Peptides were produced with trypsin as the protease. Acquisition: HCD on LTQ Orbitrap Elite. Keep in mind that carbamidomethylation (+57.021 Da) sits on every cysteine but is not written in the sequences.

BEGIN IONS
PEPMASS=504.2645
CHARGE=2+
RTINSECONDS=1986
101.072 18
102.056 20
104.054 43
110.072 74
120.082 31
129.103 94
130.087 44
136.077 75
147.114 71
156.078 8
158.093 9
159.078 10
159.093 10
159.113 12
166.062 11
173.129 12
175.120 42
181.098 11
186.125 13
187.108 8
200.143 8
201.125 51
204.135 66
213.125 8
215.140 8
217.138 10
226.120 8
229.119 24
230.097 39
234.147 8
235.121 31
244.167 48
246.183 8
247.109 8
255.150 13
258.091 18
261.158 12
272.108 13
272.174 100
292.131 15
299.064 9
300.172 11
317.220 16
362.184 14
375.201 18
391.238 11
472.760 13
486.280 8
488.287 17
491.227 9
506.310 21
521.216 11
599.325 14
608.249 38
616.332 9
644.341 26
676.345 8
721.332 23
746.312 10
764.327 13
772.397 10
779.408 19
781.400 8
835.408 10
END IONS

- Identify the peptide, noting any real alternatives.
  VEYQLNNK (secure, 99%)

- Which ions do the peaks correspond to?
  imm(Q): 101.072
imm(E): 102.056
y1-H2O+: 129.103
y1-NH3+: 130.087
imm(Y): 136.077
y1+: 147.114
a2+: 201.125
b2+: 229.119
y2+: 261.158
y3+: 375.201
y4+: 488.287
y5-NH3+: 599.325
y6+: 779.408

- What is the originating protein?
  Signal recognition particle receptor subunit alpha homolog (SRP101, A0A1D8PP06), residues 14 to 21.

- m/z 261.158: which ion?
  m/z 261.158 represents y2+, namely the last 2 residues (NK), charge 1+.

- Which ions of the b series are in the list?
  b2.

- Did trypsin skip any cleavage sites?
  No site was missed.